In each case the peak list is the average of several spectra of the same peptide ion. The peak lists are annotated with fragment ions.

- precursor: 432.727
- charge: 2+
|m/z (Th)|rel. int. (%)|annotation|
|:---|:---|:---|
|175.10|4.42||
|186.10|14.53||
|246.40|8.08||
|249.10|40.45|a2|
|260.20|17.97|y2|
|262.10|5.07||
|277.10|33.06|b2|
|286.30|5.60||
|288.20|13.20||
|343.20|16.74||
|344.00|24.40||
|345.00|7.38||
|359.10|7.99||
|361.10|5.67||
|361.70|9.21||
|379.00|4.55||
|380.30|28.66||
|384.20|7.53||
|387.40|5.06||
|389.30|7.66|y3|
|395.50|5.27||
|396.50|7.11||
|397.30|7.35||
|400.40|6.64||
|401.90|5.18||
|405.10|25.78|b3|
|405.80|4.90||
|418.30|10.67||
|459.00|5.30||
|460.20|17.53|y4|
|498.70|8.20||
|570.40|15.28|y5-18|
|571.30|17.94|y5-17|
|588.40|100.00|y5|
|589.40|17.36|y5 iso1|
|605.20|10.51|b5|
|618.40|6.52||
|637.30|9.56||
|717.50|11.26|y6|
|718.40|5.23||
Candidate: FEQAELK
Probability: 99%
Also possible: none in contention
Modifications: none
Formula: C39H61N9O13
Calculated monoisotopic mass: 863.4389 Da
Intensity explained: 56%
Protein match: DNA-directed RNA polymerase III subunit rpc3 (rpc82, Q9C106)
Protein's organism: Schizosaccharomyces pombe
Stretches of unproven order: L6-K7

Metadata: The specimen is from Schizosaccharomyces pombe. Frag. method: CID. Fragments were measured at unit resolution, so match them within 0.5 m/z.